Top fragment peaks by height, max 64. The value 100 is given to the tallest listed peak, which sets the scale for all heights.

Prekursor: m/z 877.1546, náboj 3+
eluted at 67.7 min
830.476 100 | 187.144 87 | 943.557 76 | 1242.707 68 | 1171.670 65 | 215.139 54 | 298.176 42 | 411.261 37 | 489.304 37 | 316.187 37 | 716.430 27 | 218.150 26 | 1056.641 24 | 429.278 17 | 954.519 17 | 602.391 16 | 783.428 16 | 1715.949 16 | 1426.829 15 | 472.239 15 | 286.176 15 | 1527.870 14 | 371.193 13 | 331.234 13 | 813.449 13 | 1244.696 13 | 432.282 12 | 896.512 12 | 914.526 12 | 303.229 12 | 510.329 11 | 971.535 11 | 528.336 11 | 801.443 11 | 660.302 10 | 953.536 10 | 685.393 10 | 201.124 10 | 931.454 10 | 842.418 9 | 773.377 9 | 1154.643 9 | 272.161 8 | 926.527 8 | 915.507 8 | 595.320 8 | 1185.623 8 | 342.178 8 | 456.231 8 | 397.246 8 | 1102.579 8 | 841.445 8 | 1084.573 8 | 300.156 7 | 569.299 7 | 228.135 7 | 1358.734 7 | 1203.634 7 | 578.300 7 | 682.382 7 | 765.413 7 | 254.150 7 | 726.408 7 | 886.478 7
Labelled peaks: 187.144: a2+; 201.124: y2-NH3+; 215.139: b2+; 218.150: y2+; 228.135: int IN; 254.150: int TGI-H2O; 272.161: int TGI; 286.176: int TK(prop); 298.176: b3-H2O+; 300.156: int ADL; 316.187: b3+; 331.234: y3+; 342.178: int INN; 371.193: int K(prop)AD; 411.261: b4-H2O+; 429.278: b4+; 432.282: y4+; 472.239: int TK(prop)AD; 489.304: y5+; 510.329: b5-H2O+; 528.336: b5+; 602.391: y6+; 716.430: y7+; 726.408: b7-H2O+; 783.428: b8-H2O+; 801.443: b8+; 813.449: y8-NH3+; 830.476: y8+; 896.512: b9-H2O+; 914.526: b9+; 926.527: y9-NH3+; 943.557: y9+; 953.536: b10-H2O+; 971.535: b10+; 1056.641: y10+; 1084.573: b11-H2O+; 1102.579: b11+; 1154.643: y11-NH3+; 1171.670: y11+; 1185.623: b12-H2O+; 1203.634: b12+; 1242.707: y12+; 1426.829: y13+; 1527.870: y14+; 1715.949: y16+
Sequences that fit:
- TLTIVDTGIGMTK(prop)ADLINNLGTIAK 45%
- TLTLVDTGIGMTK(prop)ADLINNLGTIAK 45%
The I/L forms fit the peaks equally well.
Measured neutral mass: 2628.442 Da

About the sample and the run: The sample under study is from Homo sapiens. The sample: strain: U2OS; material: cells (histone gel bands from total extract). Protease for the digest: trypsin. For these measurements the instrument was Q Exactive HF and fragmentation was done by HCD.